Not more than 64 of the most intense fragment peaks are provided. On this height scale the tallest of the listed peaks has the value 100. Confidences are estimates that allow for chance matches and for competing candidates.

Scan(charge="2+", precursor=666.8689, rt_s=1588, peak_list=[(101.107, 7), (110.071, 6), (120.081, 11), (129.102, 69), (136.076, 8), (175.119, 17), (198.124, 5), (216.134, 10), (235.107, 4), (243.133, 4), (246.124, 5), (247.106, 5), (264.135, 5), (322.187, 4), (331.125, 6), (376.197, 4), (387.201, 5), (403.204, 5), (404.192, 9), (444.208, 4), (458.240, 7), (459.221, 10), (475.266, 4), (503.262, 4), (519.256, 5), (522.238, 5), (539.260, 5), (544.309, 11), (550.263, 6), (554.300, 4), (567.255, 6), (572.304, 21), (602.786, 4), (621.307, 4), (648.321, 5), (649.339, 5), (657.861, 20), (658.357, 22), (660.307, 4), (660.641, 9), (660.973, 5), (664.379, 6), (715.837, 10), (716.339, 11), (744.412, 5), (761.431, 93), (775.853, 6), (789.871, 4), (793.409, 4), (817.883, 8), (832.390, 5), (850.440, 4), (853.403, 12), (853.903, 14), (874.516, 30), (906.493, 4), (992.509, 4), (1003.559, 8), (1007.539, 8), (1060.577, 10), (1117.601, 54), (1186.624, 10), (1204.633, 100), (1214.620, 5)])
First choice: KSGGELPTQLFR, 99%
Elemental formula: C59H97N17O18
Mass error: +2.6 ppm
Bonds covered: 9 of 11
From protein: Histidine--tRNA ligase (Amuc_1397, B2UKU8)
Residues: 56-67
Organism: Akkermansia muciniphila
Observed mass: 1331.723 Da
Fragment matches: 1204.63 = y11, 761.43 = y6, 1117.60 = y10, 874.52 = y7, 658.36 = precursor-NH3++, 572.30 = b6, 657.86 = precursor-H2O++, 175.12 = y1, 544.31 = a6, 120.08 = immonium F, 1060.58 = y9, 459.22 = b5, 1186.62 = y11-H2O, 216.13 = b2, 1003.56 = y8, 101.11 = a1, 331.13 = int(SGGE), 664.38 = y5, 198.12 = b2-H2O, 744.41 = y6-NH3, 243.13 = int(EL), 322.19 = y2, 554.30 = b6-H2O

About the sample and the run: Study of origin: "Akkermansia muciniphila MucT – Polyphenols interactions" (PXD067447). Material from Akkermansia muciniphila ATCC BAA-835 was analysed. The protease here was trypsin. These are HCD spectra acquired on Orbitrap Exploris 480.